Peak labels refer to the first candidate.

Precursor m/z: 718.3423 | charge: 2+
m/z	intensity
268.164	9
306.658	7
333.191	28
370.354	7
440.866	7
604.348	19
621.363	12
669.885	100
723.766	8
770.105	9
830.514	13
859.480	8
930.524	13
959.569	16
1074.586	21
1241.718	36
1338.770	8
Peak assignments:
333.191,y2
604.348,y5
830.514,y7
959.569,y8
1074.586,y9
Candidate: DDMDELLATVWK
Confidence in the match: 90%
Formula: C63H98N14O22S | Monoisotopic mass: 1434.6701 Da | Precursor error: -0.0 ppm | Protein match: Cyclic nucleotide-binding domain protein (MXAN_6248, Q1CYZ6) | Position in protein: 327-338 | Organism: Myxococcus xanthus | Observed mass: 1434.670 Da | Order not fixed by the main ion series: D1-M3, A8-V10, W11-K12

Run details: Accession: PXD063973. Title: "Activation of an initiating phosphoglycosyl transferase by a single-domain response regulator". This one is from Myxococcus xanthus DK 1622. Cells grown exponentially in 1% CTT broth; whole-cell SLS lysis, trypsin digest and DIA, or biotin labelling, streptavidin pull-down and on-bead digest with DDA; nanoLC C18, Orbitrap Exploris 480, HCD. Experimental condition: strain: DK1622 background; material: cells. Protease for the digest: trypsin. These are HCD spectra acquired on Orbitrap Exploris 480.